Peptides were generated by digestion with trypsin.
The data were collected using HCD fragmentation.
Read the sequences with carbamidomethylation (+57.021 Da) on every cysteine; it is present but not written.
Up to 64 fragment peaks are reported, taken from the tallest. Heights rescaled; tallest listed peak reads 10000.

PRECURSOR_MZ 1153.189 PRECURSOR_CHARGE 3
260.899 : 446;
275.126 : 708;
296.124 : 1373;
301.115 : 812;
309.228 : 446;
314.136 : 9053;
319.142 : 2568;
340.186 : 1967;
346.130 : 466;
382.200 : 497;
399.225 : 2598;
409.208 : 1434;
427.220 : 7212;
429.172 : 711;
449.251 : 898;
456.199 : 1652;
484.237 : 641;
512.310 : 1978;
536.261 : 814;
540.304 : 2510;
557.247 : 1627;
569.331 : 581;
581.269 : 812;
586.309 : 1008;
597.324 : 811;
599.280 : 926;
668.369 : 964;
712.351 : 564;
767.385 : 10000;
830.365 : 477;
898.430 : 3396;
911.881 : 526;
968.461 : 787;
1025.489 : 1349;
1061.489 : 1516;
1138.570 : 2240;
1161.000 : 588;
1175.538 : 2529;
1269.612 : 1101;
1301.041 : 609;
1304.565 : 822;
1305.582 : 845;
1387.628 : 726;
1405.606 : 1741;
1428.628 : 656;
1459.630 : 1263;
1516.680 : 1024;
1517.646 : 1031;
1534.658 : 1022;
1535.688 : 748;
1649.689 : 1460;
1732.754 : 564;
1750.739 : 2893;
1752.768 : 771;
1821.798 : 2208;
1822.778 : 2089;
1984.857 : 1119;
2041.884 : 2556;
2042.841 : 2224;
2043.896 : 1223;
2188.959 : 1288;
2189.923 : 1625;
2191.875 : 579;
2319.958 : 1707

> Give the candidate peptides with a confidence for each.
SPELIGAGDQGIMFGYATDETENYMPLTHHY
Probability: 0.99

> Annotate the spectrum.
ion	m/z
y2 +HY	319.142
y3 +H	456.199
y4 +T	557.247
y6 +PL	767.385
y7 +M	898.430
y8 +Y	1061.489
y9 +N	1175.538
y10 +E	1304.565
y11 +T	1405.606
y12 +E	1534.658
y13 +D	1649.689
y14 +T	1750.739
y15 +A	1821.798
y16 +Y	1984.857
y17 +G	2041.884
y18 +F	2188.959
y19 +M	2319.958
y26²⁺	1459.630
b3 +SPE	314.136
b4 +L	427.220
b5 +I	540.304
b6 +G	597.324
b7 +A	668.369
b10 +GDQ	968.461
b11 +G	1025.489
b12 +I	1138.570
b13 +M	1269.612
y11-H2O	1387.628
y12-H2O	1516.680
y12-NH3	1517.646
y14-H2O	1732.754
y22-NH3²⁺	1301.041
b3-H2O	296.124
b4-H2O	409.208
a4	399.225
a5	512.310
a6	569.331
internal HH	275.126
internal GDQ	301.115
internal PEL	340.186
internal PLTH	449.251
internal PLTHH	586.309

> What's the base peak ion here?
m/z 767.385, ion y6, the last 6 residues (PLTHHY), charge 1+.

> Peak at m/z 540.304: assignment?
Peak at m/z 540.304, assigned b5: the first 5 residues (SPELI), charge 1+.

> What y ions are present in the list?
y2, y3, y4, y6, y7, y8, y9, y10, y11, y12, y13, y14, y15, y16, y17, y18, y19 and y26.

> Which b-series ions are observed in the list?
b3, b4, b5, b6, b7, b10, b11, b12 and b13.